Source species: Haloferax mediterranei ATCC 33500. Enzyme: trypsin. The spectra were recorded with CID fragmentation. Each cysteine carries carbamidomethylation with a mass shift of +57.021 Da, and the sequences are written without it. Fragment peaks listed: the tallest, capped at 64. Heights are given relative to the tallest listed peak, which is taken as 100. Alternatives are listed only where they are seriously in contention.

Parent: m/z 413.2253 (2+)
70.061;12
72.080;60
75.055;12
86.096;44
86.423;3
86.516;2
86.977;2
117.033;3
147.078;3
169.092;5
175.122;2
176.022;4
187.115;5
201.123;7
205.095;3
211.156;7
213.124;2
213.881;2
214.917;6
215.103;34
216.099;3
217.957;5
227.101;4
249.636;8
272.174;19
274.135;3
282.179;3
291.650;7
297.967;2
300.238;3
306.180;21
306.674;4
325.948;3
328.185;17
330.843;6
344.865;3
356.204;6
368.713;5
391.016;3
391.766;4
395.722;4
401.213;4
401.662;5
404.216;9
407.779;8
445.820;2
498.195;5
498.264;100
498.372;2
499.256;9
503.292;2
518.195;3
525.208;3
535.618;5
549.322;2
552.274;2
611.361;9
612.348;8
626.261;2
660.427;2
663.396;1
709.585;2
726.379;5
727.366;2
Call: VDLPEPR, probability 0.99
Formula: C36H60N10O12
Calculated monoisotopic mass: 824.4392 Da
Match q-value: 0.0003
From protein: Tat pathway signal protein (HFX_1249, I3R402)
Location: 132-138
Taxon: Haloferax mediterranei
Neutral mass: 824.436 Da
Ions assigned:
175.12: y1 +R
272.17: y2 +P
401.21: y3 +E
498.26: y4 +P
249.64: y4^2
611.36: y5 +L
306.18: y5^2
726.38: y6 +D
215.10: b2 +VD
328.19: b3 +L
404.22: p-18^2
227.10: internal PE
72.08: Imm-V
86.10: Imm-L/I